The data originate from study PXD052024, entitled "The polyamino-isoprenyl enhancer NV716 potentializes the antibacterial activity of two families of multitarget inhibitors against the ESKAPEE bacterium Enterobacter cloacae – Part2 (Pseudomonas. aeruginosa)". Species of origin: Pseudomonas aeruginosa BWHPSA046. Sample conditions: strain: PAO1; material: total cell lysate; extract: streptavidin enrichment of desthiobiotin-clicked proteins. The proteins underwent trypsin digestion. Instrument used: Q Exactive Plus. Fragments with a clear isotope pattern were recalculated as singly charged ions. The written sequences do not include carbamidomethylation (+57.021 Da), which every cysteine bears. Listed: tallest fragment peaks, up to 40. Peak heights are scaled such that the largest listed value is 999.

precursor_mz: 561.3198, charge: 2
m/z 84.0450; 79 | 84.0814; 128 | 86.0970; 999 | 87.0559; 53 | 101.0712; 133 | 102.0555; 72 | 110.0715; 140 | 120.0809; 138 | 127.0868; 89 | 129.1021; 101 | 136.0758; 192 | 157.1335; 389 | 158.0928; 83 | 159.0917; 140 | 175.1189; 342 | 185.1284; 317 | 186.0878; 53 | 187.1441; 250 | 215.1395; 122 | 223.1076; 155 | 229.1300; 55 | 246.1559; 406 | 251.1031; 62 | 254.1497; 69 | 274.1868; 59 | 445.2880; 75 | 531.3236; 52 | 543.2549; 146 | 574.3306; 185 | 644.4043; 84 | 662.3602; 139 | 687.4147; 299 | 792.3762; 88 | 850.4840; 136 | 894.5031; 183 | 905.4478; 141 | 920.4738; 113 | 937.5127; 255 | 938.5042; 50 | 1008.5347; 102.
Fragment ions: 175.1189: y1 +R; 274.1868: y2 +V; 445.2880: y3 +K(carb); 574.3306: y4 +E; 687.4147: y5 +L; 850.4840: y6 +Y; 937.5127: y7 +S; 185.1284: b2 +LA; 158.0928: y1-NH3; 254.1497: b3-H2O; 157.1335: a2; 223.1076: int. SY-CO; 251.1031: int. SY; 84.0450: imm(E-H2O); 86.0970: imm(L/I); 102.0555: imm(E); 136.0758: imm(Y)
Match: LASYLEK(carb)VR
Confidence: 90%
PTMs: carbamylation on K7 | Chemical formula: C50H84N14O15 | Precursor error: +0.9 ppm | Intensity explained: 56% | Cleavages seen: 7 of 8 | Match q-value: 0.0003 | Order not shown by the fragments: L1-A2